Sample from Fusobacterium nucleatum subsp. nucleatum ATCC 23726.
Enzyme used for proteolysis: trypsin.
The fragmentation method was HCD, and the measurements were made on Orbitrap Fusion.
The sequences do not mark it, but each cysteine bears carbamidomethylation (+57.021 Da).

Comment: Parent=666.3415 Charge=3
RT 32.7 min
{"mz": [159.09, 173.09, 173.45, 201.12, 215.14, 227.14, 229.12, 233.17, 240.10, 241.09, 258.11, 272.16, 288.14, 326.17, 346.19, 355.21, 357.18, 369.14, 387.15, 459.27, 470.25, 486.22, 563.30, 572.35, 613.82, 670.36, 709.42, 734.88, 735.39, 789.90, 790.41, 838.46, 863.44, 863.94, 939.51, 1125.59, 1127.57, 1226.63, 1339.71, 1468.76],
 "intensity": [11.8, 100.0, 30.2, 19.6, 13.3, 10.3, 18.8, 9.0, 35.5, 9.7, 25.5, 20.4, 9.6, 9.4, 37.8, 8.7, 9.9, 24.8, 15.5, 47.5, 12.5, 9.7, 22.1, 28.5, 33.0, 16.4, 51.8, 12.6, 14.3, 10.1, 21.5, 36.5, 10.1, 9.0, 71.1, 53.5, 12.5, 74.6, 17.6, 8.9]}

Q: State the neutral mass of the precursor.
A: The calculation (m/z − 1.00728) × 3 returns 1996.003 Da.

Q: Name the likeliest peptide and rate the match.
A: TAVEQEITWTEHIIGNR
Est. probability: 0.99

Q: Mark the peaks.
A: 159.09 [immonium W], 173.09 [b2], 201.12 [int(VE-CO)], 215.14 [int(IT)], 229.12 [int(VE)], 240.10 [int(EQ-H2O)], 258.11 [int(EQ)], 272.16 [b3], 288.14 [int(TW)], 346.19 [y3], 355.21 [y6 2+], 357.18 [int(VEQ)], 369.14 [int(EQE-H2O)], 387.15 [int(EQE)], 459.27 [y4], 470.25 [y8 2+], 486.22 [int(VEQE)], 563.30 [y9 2+], 572.35 [y5], 613.82 [y10 2+], 670.36 [y11 2+], 709.42 [y6], 734.88 [y12 2+], 735.39 [y12 2+ iso1], 789.90 [y13-H2O 2+], 790.41 [y13-NH3 2+], 838.46 [y7], 863.44 [y14 2+], 939.51 [y8], 1125.59 [y9], 1226.63 [y10], 1339.71 [y11], 1468.76 [y12]